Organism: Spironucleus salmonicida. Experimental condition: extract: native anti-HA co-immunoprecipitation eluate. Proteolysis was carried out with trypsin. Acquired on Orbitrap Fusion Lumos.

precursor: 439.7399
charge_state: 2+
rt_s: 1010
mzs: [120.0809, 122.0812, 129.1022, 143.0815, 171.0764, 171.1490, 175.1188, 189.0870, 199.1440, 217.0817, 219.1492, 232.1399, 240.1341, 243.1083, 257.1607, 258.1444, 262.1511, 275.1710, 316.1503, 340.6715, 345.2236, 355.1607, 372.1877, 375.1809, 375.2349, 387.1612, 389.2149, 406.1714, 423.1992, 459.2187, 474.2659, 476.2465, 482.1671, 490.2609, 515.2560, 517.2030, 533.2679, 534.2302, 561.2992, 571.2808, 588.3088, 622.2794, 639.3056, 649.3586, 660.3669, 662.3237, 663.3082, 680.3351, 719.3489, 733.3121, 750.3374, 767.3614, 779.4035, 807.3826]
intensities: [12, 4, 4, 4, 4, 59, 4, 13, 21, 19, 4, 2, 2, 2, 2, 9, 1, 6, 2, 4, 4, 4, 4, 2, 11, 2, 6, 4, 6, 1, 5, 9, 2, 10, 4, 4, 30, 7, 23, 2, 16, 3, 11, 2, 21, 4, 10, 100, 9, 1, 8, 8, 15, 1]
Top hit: VVFGSNQK
How sure: 99%
Modified residues: none
Calculated mass: 877.4658 Da
Error: -0.6 ppm
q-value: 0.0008
Protein match: Metal-dependent hydrolase related to alanyl-tRNA synthetase (SS50377_10373, V6LX92)
Taxon: Spironucleus salmonicida
Measured neutral mass: 877.465 Da
Peak identities: {"275.1710": "y2", "389.2149": "y3", "476.2465": "y4", "533.2679": "y5", "680.3351": "y6", "340.6715": "y6^2+", "779.4035": "y7", "199.1440": "b2", "490.2609": "b5", "129.1022": "y1-18", "257.1607": "y2-18", "258.1444": "y2-17", "372.1877": "y3-17", "459.2187": "y4-17", "515.2560": "y5-18", "662.3237": "y6-18", "663.3082": "y6-17", "171.1490": "a2", "243.1083": "NQ internal", "387.1612": "GSNQ internal", "406.1714": "FGSN internal", "120.0809": "immonium F"}
Further peaks fit a co-eluting peptide: SEVADLSR [z=2] - y1 175.1188, b2 217.0817, y2 262.1511, b3 316.1503, y3 375.2349, y5 561.2992, y6 660.3669